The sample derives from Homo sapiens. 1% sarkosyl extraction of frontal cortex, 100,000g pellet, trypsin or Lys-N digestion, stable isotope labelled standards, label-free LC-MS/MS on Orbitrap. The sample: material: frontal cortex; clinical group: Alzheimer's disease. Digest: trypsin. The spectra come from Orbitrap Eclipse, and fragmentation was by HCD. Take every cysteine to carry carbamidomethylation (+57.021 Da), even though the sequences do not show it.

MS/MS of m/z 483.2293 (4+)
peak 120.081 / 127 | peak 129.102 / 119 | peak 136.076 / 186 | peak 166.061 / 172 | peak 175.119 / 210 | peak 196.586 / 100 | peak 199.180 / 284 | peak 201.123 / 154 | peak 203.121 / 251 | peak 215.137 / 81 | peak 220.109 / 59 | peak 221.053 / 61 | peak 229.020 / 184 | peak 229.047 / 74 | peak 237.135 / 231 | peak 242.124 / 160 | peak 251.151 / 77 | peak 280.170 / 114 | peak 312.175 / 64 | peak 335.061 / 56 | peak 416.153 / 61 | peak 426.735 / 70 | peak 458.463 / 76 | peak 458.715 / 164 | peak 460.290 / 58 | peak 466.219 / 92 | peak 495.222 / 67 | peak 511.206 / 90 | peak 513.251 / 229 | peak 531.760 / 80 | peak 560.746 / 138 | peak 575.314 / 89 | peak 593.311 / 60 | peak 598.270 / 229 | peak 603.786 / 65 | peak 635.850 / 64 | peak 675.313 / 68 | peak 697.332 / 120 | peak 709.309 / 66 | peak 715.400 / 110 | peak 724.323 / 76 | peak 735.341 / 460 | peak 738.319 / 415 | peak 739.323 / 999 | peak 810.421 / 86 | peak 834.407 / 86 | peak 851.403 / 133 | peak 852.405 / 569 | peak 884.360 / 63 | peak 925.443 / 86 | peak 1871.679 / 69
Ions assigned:
| m/z | ion |
|---|---|
| 175.119 | y1+ +R |
| 312.175 | y2+ +H |
| 242.124 | y4++ +GN |
| 598.270 | y5+ +D |
| 697.332 | y6+ +V |
| 810.421 | y7+ +I |
| 925.443 | y8+ +D |
| 531.760 | y9++ +H |
| 603.786 | y11++ +GS |
| 458.463 | y16++++ |
| 237.135 | b2+ +VH |
| 593.311 | b5+ +LEN |
| 560.746 | b10++ |
| 724.323 | b13++ +IVD |
| 466.219 | y4-NH3+ |
| 458.715 | y16++++ isotope |
Hits:
1. VHLENMGSHDIVDGNHR, probability 99%
PTMs: none | Precursor error: -1.6 ppm | Intensity explained: 25% | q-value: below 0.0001 | Order not fixed by the main ion series: L3-N5, G7-S8, G14-N15